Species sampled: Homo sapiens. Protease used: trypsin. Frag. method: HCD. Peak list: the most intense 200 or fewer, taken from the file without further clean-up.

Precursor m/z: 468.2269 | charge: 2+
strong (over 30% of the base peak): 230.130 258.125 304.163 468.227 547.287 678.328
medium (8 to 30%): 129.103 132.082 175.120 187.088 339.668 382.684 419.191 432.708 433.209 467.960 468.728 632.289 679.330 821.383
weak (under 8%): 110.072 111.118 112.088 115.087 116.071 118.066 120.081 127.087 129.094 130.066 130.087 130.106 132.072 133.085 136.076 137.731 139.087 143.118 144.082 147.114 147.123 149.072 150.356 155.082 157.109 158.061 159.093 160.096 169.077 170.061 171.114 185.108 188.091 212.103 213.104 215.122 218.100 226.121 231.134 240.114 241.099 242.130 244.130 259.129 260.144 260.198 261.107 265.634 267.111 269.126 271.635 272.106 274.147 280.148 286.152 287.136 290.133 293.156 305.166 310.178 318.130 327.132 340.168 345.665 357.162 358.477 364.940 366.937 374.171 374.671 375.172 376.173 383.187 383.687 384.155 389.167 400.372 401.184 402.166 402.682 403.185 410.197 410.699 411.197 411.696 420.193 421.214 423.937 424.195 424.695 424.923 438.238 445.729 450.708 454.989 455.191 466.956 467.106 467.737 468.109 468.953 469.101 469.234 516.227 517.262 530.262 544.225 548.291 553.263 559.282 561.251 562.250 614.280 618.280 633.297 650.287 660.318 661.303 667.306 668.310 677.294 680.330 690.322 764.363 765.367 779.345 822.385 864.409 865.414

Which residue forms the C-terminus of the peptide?
R (arginine).

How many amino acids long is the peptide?
7 residues.

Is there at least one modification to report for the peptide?
None.

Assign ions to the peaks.
175.12 y1 +R, 304.16 y2 +E, 419.19 y3 +D, 547.29 y4 +K, 274.15 y4++, 678.33 y5 +M, 339.67 y5++, 864.41 y6 +W, 432.71 y6++, 258.13 b2 +AW, 389.17 b3 +M, 517.26 b4 +K, 632.29 b5 +D, 157.11 y1-H2O, 286.15 y2-H2O, 287.14 y2-NH3, 401.18 y3-H2O, 402.17 y3-NH3, 530.26 y4-NH3, 265.63 y4-NH3++, 660.32 y5-H2O, 661.30 y5-NH3, 424.20 y6-NH3++, 240.11 b2-H2O, 614.28 b5-H2O, 230.13 a2, 468.23 precursor++, 244.13 KD internal, 260.14 MK internal, 290.13 WM-CO internal, 318.13 WM internal, 375.17 MKD internal, 561.25 WMKD internal, 112.09 Imm-R-NH3, 159.09 Imm-W, 160.10 Imm-W isotope, 231.13 a2 isotope, 259.13 b2 isotope, 305.17 y2 isotope, 340.17 y5++ isotope, 376.17 MKD internal isotope, 420.19 y3 isotope, 424.70 y6-NH3++ isotope, 433.21 y6++ isotope, 468.73 precursor++ isotope, 469.23 precursor++ 2nd isotope, 548.29 y4 isotope, 562.25 WMKD internal isotope, 633.30 b5 isotope, 679.33 y5 isotope, 680.33 y5 2nd isotope, 865.41 y6 isotope

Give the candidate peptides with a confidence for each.
AWMKDER (confidence 99%)

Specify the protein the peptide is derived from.
Aldehyde dehydrogenase family 3 member B1 (ALDH3B1, P43353), residues 80 to 86.

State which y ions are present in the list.
y1, y2, y3, y4, y5 and y6.